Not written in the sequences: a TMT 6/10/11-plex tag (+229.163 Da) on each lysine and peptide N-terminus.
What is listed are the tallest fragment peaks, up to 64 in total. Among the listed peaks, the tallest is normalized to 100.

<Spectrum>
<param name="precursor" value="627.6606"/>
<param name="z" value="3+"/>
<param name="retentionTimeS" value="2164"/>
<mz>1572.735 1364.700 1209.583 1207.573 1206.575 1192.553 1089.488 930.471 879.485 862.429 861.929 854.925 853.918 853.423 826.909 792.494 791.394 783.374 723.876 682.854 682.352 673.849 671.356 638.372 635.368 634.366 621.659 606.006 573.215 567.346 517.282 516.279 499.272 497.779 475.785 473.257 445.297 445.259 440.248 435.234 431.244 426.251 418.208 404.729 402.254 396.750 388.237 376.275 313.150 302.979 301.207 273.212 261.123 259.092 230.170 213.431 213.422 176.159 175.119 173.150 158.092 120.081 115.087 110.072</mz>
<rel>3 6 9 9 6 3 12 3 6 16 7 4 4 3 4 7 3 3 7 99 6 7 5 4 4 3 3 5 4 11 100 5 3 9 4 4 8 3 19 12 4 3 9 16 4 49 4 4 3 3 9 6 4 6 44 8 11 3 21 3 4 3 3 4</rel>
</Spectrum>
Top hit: ATDPGSESDKPYR (prob. 99%)
PTMs: only the fixed ones
Chemical formula: C75[13C]8H131N19[15N]2O28
Calculated monoisotopic mass: 1879.9682 Da
Precursor mass error: -4.3 ppm
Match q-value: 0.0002
Taxon: Equus caballus
Residues whose order the peaks leave open: P4-G5, S6-E7, S8-D9, P11-Y12
Explained peaks:
| m/z | ion |
|---|---|
| 517.282 | b3 |
| 682.854 | y10++ |
| 396.750 | y4++ |
| 230.170 | intact tag |
| 175.119 | y1 |
| 1089.488 | b9 |
| 435.234 | y3 |
| 301.207 | b1 |
| 418.208 | y3-NH3 |
| 497.779 | y6++ |
| 723.876 | b10++ |
| 792.494 | y4 |
| 673.849 | y10-H2O++ |
| 1364.700 | y10 |
| 273.212 | a1 |
| 671.356 | b5 |
| 573.215 | int PGSESD |
| 158.092 | y1-NH3 |
| 388.237 | y4-NH3++ |
| 261.123 | int PY |
| 402.254 | b2 |
| 621.659 | precursor-H2O+++ |
| 499.272 | b3-H2O |
| 445.259 | y5-H2O++ |

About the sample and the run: The sample material stems from Equus caballus. Conditions of this sample: strain: Warmblood; material: gluteus medius muscle; mixed groups: myofibrillar myopathy and control horses in one TMT10 set; extract: RIPA buffer protein extract, tryptic peptides. Digestion: trypsin. The spectra were recorded on Q Exactive HF.